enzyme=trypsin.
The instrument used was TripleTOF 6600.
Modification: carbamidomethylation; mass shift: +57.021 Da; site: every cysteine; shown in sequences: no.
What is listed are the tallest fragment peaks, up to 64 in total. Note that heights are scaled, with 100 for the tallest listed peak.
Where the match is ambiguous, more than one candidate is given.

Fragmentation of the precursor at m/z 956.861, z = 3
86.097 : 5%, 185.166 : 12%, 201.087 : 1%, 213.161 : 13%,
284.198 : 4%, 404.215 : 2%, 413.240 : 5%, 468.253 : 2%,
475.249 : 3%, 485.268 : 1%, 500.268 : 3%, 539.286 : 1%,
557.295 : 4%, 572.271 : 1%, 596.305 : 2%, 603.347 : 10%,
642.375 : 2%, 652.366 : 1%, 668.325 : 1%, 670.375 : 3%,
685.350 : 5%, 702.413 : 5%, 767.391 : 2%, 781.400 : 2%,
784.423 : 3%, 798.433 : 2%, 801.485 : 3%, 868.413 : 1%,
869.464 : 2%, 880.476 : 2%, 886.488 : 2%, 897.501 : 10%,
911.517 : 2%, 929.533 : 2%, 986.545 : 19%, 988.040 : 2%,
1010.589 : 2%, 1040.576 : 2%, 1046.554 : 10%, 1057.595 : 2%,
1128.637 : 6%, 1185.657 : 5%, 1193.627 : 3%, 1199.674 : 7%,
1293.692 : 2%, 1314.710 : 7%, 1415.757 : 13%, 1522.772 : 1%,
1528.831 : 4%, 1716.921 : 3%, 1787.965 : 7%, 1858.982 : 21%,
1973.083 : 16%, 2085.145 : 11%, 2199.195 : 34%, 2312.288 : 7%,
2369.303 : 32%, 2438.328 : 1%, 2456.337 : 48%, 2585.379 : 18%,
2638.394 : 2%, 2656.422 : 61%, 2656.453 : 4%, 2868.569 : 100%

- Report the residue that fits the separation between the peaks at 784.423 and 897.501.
  The gap is 113.078, which matches leucine or isoleucine (L/I), residue mass 113.084.

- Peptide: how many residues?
  Residues: 29.

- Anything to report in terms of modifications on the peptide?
  None to report.

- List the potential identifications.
    VLAESGLNIIAATSLTDAAQQVVKAAEGK	99%

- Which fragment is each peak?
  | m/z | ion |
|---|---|
| 86.097 | L/I immonium |
| 185.166 | a2 |
| 201.087 | int. AE |
| 213.161 | b2 |
| 284.198 | b3 |
| 404.215 | y4 |
| 413.240 | b4 |
| 475.249 | y5 |
| 500.268 | b5 |
| 539.286 | b6-H2O |
| 557.295 | b6 |
| 603.347 | y6 |
| 652.366 | b7-H2O |
| 670.375 | b7 |
| 702.413 | y7 |
| 767.391 | b8-NH3 |
| 784.423 | b8 |
| 801.485 | y8 |
| 880.476 | b9-NH3 |
| 897.501 | b9 |
| 911.517 | y9-H2O |
| 929.533 | y9 |
| 986.545 | y20++ |
| 1010.589 | b10 |
| 1040.576 | y10-NH3 |
| 1057.595 | y10 |
| 1128.637 | y11 |
| 1199.674 | y12 |
| 1314.710 | y13 |
| 1415.757 | y14 |
| 1528.831 | y15 |
| 1716.921 | y17 |
| 1787.965 | y18 |
| 1858.982 | y19 |
| 2085.145 | y21 |
| 2199.195 | y22 |
| 2312.288 | y23 |
| 2369.303 | y24 |
| 2438.328 | y25-H2O |
| 2456.337 | y25 |
| 2585.379 | y26 |
| 2638.394 | y27-H2O |
| 2656.422 | y27 |
| 2868.569 | precursor |